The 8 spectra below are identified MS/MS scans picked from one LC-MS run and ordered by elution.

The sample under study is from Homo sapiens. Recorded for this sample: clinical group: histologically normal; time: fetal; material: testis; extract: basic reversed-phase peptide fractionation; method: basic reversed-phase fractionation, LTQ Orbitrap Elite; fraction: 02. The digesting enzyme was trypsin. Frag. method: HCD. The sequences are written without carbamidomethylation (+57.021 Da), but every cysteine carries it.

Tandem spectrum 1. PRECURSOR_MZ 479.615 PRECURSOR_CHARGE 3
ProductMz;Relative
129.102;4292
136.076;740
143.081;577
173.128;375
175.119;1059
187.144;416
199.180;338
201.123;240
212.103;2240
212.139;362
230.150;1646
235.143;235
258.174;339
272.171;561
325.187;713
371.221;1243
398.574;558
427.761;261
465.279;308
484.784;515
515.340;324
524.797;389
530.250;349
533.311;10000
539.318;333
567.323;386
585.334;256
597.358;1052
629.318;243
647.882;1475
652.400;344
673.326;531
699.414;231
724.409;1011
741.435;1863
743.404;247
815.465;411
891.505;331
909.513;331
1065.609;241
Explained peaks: 175.119 y1 +R, 515.340 y4 +AIR, 258.174 y4^2, 741.435 y6 +PE, 371.221 y6^2, 427.761 y7^2 +I, 484.784 y8^2 +N, 1065.609 y9 +P, 533.311 y9^2, 597.358 y10^2 +K, 398.574 y10^3, 647.882 y11^2 +T, 143.081 b1 +[Carbamyl]-V, 235.143 b4^2 +TKP, 724.409 y6-17, 524.797 y9-17^2, 212.103 internal PN, 212.139 internal TK-18, 230.150 internal TK, 325.187 internal PNI, 567.323 internal PEAIR
What it could be:
  [Carbamyl]-VTKPNIPEAIRR (99%)

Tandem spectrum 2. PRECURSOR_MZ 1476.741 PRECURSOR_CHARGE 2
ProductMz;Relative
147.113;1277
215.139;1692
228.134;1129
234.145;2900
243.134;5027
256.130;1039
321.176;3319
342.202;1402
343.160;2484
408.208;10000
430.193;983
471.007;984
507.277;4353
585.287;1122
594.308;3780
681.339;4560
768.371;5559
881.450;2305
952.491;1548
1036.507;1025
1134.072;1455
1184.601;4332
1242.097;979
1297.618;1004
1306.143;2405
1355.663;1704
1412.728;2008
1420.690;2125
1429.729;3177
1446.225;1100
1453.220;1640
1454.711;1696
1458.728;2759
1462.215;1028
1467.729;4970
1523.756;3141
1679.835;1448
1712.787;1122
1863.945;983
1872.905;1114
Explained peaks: 147.113 y1 +K, 234.145 y2 +S, 321.176 y3 +S, 408.208 y4 +S, 507.277 y5 +V, 594.308 y6 +S, 681.339 y7 +S, 768.371 y8 +S, 881.450 y9 +L, 952.491 y10 +A, 1523.756 y16, 1679.835 y17 +R, 1134.072 y24^2, 1184.601 y25^2 +T, 1242.097 y26^2 +D, 1306.143 y27^2 +Q, 1355.663 y28^2 +V, 243.134 b2 +IE, 342.202 b3 +V, 585.287 b5 +QD, 1429.729 b14, 1872.905 b19, 1036.507 b21^2 +QA, 1297.618 y27-17^2, 215.139 a2, 1467.729 precursor-18^2, 228.134 internal VQ, 256.130 internal PSA, 343.160 internal VQD
What it could be:
  IEVQDTSGGTTALRPSASTQALSSSVSSSK (99%)

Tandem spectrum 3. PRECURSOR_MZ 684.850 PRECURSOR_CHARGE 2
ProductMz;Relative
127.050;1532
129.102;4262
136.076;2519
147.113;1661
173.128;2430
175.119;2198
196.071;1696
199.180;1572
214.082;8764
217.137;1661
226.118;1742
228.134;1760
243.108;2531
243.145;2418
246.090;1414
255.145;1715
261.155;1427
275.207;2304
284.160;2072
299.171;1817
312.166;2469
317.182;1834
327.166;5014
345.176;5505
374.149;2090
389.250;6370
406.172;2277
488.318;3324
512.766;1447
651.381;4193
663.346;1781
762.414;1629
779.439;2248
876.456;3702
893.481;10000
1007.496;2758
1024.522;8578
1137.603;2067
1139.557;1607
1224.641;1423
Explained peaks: 147.113 y1 +K, 275.207 y2 +K, 389.250 y3 +N, 488.318 y4 +V, 651.381 y5 +Y, 779.439 y6 +Q, 893.481 y7 +N, 1024.522 y8 +M, 512.766 y8^2, 1137.603 y9 +L, 1224.641 y10 +S, 345.176 b3 +[Carbamyl]-TSL, 129.102 y1-18, 762.414 y6-17, 876.456 y7-17, 1007.496 y8-17, 214.082 b2-18, 327.166 b3-18, 317.182 a3, 243.108 internal NQ, 243.145 internal NK, 246.090 internal MN, 374.149 internal MNQ, 406.172 internal NQY, 136.076 immonium Y
What it could be:
  [Carbamyl]-TSLMNQYVNKK (99%)

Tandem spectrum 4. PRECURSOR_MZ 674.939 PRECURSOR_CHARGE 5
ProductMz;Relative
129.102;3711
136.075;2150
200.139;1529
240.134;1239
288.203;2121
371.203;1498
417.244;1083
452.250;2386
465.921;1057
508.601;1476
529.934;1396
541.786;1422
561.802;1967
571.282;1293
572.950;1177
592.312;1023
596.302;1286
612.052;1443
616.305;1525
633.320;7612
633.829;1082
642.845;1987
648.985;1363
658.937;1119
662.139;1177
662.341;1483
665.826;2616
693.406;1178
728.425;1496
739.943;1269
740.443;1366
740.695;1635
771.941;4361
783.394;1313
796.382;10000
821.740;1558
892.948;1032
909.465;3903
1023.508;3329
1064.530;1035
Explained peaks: 288.203 y2 +LR, 417.244 y3 +E, 633.320 y5 +SE, 796.382 y6 +Y, 909.465 y7 +I, 1023.508 y8 +N, 371.203 b3 +RVD, 571.282 b5 +AE, 541.786 b9^2, 592.312 b10^2 +T, 665.826 b11^2 +M[Oxidation], 529.934 b13^3 +KE, 572.950 b14^3 +E, 648.985 b16^3 +LD, 740.695 b18^3 +FQ, 783.394 b19^3 +K, 662.139 precursor-64^5, 136.075 immonium Y, 662.341 precursor-64^5+i
What it could be:
  RVDAENRLQTM[Oxidation]KEELDFQKNIYSEELR (99%)

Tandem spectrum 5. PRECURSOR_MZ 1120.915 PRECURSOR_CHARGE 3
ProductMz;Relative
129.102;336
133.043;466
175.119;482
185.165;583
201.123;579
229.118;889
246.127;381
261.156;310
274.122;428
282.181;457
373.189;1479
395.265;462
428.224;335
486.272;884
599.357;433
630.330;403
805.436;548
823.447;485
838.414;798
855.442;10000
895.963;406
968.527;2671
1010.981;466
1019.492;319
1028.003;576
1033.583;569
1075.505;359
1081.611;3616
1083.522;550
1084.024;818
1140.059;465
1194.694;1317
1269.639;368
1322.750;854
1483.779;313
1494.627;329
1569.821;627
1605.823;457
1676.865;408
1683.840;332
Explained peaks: 175.119 y1 +R, 630.330 y5, 855.442 y7 +PQ, 428.224 y7^2, 968.527 y8 +I, 1081.611 y9 +I, 1194.694 y10 +I, 1322.750 y11 +Q, 1569.821 y13 +SC, 373.189 b3 +VIC, 486.272 b4 +I, 599.357 b5 +L, 823.447 b7 +SH, 1033.583 b9 +PI, 1605.823 b14, 1676.865 b15 +A, 895.963 b16^2 +N, 1019.492 b18^2 +SC, 1083.522 b19^2 +Q, 1140.059 b20^2 +I, 838.414 y7-17, 805.436 b7-18, 1010.981 b18-17^2, 185.165 a2, 201.123 internal LS, 246.127 internal IC-28, 274.122 internal IC, 133.043 immonium C(cam), 1084.024 b19^2+i
What it could be:
  VICILSHPIKNTNDANSCQIIIPQNQVNR selected as M+1 (90%)

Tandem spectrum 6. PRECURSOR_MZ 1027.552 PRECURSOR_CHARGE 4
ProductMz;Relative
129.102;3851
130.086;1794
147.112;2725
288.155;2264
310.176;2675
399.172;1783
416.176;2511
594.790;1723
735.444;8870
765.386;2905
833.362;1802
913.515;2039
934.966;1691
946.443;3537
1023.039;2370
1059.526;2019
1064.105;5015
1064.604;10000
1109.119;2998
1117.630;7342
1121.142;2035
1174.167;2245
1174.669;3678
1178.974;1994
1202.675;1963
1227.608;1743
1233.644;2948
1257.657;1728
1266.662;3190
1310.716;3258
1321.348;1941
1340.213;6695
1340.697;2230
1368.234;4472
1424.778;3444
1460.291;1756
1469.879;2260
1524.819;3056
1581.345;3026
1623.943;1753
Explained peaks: 147.112 y1 +K, 310.176 y2 +Y, 1469.879 y12, 735.444 y12^2, 1117.630 y19^2, 1174.167 y20^2 +L, 1310.716 y22^2 +CI, 1368.234 y23^2 +D, 1424.778 y24^2 +L, 1460.291 y25^2 +A, 1524.819 y26^2 +E, 1581.345 y27^2 +L, 416.176 b4, 833.362 b9, 946.443 b10 +L, 1059.526 b11 +L, 594.790 b12^2 +E, 1233.644 b34^3, 1266.662 b35^3 +V, 129.102 y1-18, 130.086 y1-17, 1109.119 y19-17^2, 1023.039 precursor-18^4, 1174.669 y20^2+i
What it could be:
  KDGN[Deamidated]ASGTTLLEALDCILPPTRPTDKPLRLPLQDVYK (90%)

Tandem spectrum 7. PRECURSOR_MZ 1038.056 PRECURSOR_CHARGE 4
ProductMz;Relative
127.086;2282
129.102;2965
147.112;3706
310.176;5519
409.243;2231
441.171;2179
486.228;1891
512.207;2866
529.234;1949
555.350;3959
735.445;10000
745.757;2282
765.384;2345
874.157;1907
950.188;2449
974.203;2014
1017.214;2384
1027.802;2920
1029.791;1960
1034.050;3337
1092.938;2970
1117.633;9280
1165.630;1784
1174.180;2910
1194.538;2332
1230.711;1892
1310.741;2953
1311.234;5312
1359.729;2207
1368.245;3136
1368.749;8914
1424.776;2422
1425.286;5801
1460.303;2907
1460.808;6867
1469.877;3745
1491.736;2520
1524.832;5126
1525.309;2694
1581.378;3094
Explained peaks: 147.112 y1 +K, 310.176 y2 +Y, 409.243 y3 +V, 1469.877 y12, 735.445 y12^2, 1117.633 y19^2, 1174.180 y20^2 +L, 1230.711 y21^2 +I, 1310.741 y22^2 +C, 874.157 y22^3, 1368.245 y23^2 +D, 1424.776 y24^2 +L, 950.188 y24^3, 1460.303 y25^2 +A, 1524.832 y26^2 +E, 1581.378 y27^2 +L, 529.234 b5, 765.384 b15^2, 129.102 y1-18, 1359.729 y23-17^2, 441.171 b4-17, 512.207 b5-17, 486.228 b10-17^2, 1311.234 y22^2+i, 1368.749 y23^2+i, 1425.286 y24^2+i, 1460.808 y25^2+i
What it could be:
  [Carbamyl]-KDGNASGTTLLEALDCILPPTRPTDKPLRLPLQDVYK (85%)

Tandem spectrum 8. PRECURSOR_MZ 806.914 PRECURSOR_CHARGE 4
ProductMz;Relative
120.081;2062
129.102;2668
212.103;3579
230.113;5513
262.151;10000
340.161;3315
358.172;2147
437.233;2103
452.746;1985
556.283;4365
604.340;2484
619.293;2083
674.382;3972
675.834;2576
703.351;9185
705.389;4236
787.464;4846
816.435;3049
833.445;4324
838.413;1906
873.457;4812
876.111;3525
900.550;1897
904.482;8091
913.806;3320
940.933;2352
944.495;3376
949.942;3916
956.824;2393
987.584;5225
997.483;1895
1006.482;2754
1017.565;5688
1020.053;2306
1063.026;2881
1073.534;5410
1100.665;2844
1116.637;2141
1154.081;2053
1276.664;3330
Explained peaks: 262.151 y2 +SR, 604.340 y5 +VKD, 705.389 y6 +T, 833.445 y7 +Q, 904.482 y8 +A, 452.746 y8^2, 1017.565 y9 +L, 1116.637 y10 +V, 1276.664 y11 +C, 838.413 y22^3, 876.111 y23^3 +L, 913.806 y24^3 +I, 230.113 b3 +GAT, 358.172 b4 +Q, 212.103 b3-18, 340.161 b4-18
What it could be:
  GATQQILDEAERSLHDALCVLAQTVKDSR (90%)